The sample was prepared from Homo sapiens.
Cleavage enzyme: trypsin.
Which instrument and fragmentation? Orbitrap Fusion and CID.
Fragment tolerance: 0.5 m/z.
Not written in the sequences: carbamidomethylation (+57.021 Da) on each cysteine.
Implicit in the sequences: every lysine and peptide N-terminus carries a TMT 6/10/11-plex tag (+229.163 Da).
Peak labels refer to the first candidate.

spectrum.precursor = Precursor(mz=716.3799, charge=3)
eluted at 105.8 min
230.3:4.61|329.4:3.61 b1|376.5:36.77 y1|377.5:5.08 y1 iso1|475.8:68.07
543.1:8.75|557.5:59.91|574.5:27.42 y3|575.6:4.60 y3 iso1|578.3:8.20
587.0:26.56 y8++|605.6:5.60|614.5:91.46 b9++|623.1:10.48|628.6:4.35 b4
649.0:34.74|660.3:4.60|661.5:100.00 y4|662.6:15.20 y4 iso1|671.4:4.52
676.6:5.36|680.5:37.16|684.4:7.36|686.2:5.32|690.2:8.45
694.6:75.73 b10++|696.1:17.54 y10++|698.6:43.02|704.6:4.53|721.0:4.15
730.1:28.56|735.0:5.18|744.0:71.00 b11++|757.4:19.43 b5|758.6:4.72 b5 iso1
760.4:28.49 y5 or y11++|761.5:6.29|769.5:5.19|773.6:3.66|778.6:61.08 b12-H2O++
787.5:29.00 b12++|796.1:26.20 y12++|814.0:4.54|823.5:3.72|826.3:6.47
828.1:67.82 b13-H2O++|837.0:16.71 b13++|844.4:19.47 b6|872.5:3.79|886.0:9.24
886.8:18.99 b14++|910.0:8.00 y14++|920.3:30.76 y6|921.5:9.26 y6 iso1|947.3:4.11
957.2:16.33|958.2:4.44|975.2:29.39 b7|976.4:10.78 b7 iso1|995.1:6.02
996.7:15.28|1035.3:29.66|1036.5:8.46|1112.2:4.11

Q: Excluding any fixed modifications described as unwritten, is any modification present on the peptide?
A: No reportable modification.

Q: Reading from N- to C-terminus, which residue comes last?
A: The residue is lysine (K).

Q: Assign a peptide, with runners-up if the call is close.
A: {"VLDAESMHDCVSVVK": "99%"}